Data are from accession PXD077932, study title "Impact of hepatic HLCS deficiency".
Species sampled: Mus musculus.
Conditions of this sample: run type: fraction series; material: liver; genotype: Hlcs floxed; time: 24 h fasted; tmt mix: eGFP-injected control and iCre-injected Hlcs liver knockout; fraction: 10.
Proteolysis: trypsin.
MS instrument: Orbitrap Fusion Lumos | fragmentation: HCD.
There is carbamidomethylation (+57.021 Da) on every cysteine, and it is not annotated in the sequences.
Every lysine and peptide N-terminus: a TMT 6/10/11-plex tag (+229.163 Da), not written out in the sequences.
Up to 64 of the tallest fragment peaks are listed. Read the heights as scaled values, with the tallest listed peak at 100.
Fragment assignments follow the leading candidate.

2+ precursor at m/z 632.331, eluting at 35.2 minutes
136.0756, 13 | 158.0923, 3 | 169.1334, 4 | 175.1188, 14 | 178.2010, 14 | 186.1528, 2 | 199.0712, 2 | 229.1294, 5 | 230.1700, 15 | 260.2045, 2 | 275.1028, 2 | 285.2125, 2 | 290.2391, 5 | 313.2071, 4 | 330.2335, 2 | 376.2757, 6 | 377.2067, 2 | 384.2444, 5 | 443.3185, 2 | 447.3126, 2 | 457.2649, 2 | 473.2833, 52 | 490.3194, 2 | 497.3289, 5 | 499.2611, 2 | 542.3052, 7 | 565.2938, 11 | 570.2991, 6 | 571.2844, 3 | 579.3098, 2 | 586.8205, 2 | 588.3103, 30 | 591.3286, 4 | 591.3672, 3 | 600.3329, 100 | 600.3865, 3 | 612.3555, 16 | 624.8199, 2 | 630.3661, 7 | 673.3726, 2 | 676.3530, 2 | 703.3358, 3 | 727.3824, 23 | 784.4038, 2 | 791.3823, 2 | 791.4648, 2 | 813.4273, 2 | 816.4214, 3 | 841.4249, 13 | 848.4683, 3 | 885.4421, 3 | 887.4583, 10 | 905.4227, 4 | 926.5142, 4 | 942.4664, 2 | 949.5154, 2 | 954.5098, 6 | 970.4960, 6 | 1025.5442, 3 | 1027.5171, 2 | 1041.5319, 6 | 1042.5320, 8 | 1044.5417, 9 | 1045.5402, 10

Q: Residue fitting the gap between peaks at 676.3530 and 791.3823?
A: Difference 115.0293, in line with asparagine (N) with deamidation (residue mass 115.0269).

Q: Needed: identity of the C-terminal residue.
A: Arginine, written R.

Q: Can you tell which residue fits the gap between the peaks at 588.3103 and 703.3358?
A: The interval measures 115.0255 and matches aspartate (D), residue mass 115.0269.

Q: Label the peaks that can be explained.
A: [(175.1188, "y_1 +R"), (473.2833, "y_5"), (588.3103, "y_6 +N[+0.9840]"), (703.3358, "y_7 +D"), (816.4214, "y_8 +L"), (887.4583, "y_9 +A"), (377.2067, "b_1 +M[+15.9949]"), (676.3530, "b_4 +ALD"), (791.3823, "b_5 +N[+0.9840]"), (905.4227, "b_7 +GG"), (158.0923, "y_1-NH3"), (229.1294, "y_2-NH3"), (571.2844, "y_6-NH3"), (384.2444, "b_2-CH4SO"), (497.3289, "b_3-CH4SO"), (612.3555, "b_4-CH4SO"), (727.3824, "b_5-CH4SO"), (784.4038, "b_6-CH4SO"), (841.4249, "b_7-CH4SO"), (954.5098, "b_8-CH4SO"), (1025.5442, "b_9-CH4SO"), (600.3329, "parent-CH4SO++"), (230.1700, "cleaved tag")]

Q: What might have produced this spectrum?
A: M[+15.9949]ALDN[+0.9840]GGLAR
ID confidence: firm
Lower-ranked matches: none